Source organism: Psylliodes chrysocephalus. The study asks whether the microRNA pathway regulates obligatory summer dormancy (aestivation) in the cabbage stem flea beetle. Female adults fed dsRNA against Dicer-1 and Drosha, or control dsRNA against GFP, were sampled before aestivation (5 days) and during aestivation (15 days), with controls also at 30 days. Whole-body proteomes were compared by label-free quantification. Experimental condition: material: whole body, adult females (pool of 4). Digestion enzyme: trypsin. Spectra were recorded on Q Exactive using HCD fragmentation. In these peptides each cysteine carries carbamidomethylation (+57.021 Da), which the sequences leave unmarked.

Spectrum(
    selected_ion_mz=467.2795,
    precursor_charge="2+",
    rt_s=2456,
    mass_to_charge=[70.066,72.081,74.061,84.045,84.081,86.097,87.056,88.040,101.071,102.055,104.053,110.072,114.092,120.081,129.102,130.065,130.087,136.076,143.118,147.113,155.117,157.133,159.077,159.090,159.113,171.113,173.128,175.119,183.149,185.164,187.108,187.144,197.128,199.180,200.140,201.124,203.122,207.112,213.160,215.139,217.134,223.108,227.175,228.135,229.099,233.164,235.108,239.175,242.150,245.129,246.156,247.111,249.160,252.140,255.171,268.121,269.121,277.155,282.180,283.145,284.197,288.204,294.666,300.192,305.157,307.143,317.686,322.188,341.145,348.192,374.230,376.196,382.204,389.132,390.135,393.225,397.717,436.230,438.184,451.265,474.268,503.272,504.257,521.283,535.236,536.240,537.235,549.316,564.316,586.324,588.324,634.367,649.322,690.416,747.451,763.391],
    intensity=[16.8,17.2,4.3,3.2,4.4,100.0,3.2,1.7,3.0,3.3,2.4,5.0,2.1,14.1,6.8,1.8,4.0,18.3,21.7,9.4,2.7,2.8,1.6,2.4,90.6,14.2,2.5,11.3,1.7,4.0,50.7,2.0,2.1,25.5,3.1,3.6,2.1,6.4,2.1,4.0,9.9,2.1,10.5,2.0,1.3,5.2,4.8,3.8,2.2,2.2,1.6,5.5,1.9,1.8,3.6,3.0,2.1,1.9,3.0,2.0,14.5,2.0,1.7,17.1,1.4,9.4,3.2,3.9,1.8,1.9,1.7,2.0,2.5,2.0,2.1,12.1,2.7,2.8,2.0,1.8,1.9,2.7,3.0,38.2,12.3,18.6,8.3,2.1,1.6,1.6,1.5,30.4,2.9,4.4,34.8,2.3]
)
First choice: SVLLQAFR (99%)
Mods: none; Elemental formula: C43H72N12O11; Calculated monoisotopic mass: 932.5444 Da; Error: +0.1 ppm; Bond coverage: 6 of 7; From protein: Asparagine--tRNA ligase, cytoplasmic (PSYICH_LOCUS12245, A0A9P0D5D8); Location: 253-260; Neutral mass: 932.544 Da; Residues the ladder does not order: S1-V2
Marked peaks:
- y1, 175.119
- y2, 322.188
- y3, 393.225
- y4, 521.283
- y5, 634.367
- y5^2, 317.686
- y6, 747.451
- y6^2, 374.230
- b2, 187.108
- b3, 300.192
- y2-17, 305.157
- y3-17, 376.196
- y4-18, 503.272
- y4-17, 504.257
- b3-18, 282.180
- a2, 159.113
- internal-VL-28, 185.164
- internal-LL-28, 199.180
- internal-VL, 213.160
- internal-LL, 227.175
- internal-LQ, 242.150
- Imm-V, 72.081
- Imm-Q-17, 84.045
- Imm-L/I, 86.097
- Imm-Q, 101.071
- Imm-F, 120.081